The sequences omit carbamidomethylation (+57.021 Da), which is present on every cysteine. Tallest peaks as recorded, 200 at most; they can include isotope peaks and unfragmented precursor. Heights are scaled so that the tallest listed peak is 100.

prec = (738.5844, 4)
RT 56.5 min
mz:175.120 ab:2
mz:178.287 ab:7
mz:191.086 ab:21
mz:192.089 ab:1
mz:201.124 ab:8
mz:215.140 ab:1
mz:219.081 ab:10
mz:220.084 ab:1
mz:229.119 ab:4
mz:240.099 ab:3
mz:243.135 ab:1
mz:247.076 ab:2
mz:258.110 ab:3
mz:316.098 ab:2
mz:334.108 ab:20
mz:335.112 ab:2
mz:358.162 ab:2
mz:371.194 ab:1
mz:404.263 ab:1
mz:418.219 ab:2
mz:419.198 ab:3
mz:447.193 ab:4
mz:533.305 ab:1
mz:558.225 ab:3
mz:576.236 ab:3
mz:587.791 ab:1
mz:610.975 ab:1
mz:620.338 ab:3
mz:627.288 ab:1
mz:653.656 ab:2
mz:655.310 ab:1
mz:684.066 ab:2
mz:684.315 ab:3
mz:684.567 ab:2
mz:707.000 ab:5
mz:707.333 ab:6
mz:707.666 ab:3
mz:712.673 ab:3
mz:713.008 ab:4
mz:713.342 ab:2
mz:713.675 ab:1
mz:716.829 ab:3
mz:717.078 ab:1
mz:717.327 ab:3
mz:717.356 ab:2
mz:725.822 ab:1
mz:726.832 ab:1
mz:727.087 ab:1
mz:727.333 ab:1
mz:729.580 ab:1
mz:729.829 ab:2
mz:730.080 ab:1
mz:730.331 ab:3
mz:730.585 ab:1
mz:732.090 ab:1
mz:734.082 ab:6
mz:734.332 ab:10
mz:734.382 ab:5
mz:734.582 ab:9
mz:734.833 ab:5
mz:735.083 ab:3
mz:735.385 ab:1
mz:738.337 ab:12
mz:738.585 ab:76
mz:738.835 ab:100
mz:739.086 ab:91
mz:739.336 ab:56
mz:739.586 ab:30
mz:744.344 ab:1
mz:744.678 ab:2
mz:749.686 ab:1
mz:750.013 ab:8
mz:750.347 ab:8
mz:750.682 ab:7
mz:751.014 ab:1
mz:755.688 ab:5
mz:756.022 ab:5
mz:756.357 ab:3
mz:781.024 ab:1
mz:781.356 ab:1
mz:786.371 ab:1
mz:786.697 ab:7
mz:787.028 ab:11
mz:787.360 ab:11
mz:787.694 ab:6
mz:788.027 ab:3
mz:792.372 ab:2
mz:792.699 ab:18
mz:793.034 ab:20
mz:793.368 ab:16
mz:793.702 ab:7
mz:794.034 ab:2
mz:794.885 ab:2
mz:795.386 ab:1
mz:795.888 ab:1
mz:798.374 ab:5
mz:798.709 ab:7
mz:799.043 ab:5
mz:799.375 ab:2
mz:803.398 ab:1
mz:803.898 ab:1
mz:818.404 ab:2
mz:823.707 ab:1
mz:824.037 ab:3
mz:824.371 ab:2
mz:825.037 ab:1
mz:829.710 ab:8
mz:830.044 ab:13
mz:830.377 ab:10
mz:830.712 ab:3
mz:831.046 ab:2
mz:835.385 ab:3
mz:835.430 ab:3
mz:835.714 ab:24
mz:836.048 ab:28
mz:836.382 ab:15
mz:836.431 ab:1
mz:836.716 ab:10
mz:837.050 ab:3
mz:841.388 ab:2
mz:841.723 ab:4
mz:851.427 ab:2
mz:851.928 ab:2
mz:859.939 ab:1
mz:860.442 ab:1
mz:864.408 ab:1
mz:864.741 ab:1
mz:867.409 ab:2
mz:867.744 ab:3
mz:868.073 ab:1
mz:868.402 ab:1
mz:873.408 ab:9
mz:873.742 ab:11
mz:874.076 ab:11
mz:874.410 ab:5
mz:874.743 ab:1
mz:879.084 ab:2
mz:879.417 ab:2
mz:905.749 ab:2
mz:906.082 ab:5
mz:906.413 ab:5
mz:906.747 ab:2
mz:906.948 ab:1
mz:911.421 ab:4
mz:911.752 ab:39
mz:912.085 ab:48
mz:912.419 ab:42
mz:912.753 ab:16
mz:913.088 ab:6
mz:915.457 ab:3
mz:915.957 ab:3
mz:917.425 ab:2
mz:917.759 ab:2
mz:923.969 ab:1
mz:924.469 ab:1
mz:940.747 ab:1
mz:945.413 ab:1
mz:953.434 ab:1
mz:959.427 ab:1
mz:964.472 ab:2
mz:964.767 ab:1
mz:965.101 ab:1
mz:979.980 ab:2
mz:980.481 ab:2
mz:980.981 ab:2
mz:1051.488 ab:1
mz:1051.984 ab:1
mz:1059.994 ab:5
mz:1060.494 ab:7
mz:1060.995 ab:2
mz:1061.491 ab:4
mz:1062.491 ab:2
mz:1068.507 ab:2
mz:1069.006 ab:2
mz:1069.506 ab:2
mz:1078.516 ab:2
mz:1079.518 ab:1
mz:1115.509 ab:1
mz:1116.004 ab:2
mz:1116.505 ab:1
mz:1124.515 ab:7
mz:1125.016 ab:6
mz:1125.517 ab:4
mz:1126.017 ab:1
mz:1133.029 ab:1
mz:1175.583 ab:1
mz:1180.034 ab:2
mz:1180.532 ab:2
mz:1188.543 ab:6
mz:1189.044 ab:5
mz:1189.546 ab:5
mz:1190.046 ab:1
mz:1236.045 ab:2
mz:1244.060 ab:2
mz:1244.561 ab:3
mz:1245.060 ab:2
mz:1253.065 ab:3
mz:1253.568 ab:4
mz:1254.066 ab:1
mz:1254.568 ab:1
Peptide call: none found

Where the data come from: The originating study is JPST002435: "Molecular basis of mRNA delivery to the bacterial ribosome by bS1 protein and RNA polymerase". Sample species: Escherichia coli. Conditions of this sample: fraction: peptide SEC fraction 8. The digesting enzyme was trypsin. Instrument = Orbitrap Fusion Lumos; fragmentation = HCD.